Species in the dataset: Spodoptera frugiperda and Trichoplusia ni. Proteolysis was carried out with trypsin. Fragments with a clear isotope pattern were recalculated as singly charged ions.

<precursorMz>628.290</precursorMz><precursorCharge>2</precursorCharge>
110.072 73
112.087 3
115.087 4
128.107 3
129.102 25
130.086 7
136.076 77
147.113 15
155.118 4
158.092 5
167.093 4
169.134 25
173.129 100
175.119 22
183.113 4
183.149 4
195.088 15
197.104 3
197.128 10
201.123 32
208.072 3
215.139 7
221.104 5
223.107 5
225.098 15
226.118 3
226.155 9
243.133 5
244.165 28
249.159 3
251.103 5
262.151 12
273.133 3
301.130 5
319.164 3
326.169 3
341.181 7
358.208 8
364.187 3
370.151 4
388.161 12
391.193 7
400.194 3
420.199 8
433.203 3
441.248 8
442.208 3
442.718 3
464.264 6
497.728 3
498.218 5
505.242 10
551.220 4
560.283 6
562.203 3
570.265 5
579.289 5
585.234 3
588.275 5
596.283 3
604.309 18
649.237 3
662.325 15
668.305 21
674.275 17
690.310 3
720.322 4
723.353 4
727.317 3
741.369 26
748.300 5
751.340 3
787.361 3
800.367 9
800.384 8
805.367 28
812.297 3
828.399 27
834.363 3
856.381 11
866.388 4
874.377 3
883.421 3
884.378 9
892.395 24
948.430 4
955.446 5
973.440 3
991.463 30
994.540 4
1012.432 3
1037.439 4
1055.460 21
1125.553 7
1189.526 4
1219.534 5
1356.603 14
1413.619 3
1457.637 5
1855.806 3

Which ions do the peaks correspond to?
| m/z | ion |
|---|---|
| 147.11 | y1 |
| 244.17 | y2 |
| 358.21 | y3 |
| 505.24 | y4 |
| 668.31 | y5 |
| 805.37 | y6 |
| 892.40 | y7 |
| 1055.46 | y8 |
| 201.12 | b2 |
| 364.19 | b3 |
| 588.28 | b5 |
| 751.34 | b6 |
| 1012.43 | b8 |
| 129.10 | y1-H2O |
| 130.09 | y1-NH3 |
| 226.16 | y2-H2O |
| 341.18 | y3-NH3 |
| 441.25 | y4-CH4SO |
| 604.31 | y5-CH4SO |
| 741.37 | y6-CH4SO |
| 828.40 | y7-CH4SO |
| 874.38 | y7-H2O |
| 991.46 | y8-CH4SO |
| 1037.44 | y8-H2O |
| 183.11 | b2-H2O |
| 433.20 | b4-H2O |
| 570.27 | b5-H2O |
| 173.13 | a2 |
| 560.28 | a5 |
| 197.10 | internal SH-CO |
| 223.11 | internal YS-CO |
| 225.10 | internal SH |
| 251.10 | internal YS |
| 273.13 | internal HY-CO |
| 301.13 | internal HY |
| 370.15 | internal YSH-H2O |
| 388.16 | internal YSH |
| 562.20 | internal HYM(ox)N |
| 110.07 | imm. H |
| 136.08 | imm. Y |

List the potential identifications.
SLYSHYM(ox)NPK
Confidence in the match: firm

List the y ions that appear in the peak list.
y1, y2, y3, y4, y5, y6, y7 and y8.

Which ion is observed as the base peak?
The ion a2 gives the peak at m/z 173.129; it corresponds to the first 2 residues (SL), charge 1+, minus CO.

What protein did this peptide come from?
LanC-like protein 3 homolog (LOC118265779, A0A9R0EHW3, Spodoptera frugiperda), residues 166 to 175; it is shared, with other genes numbering 1.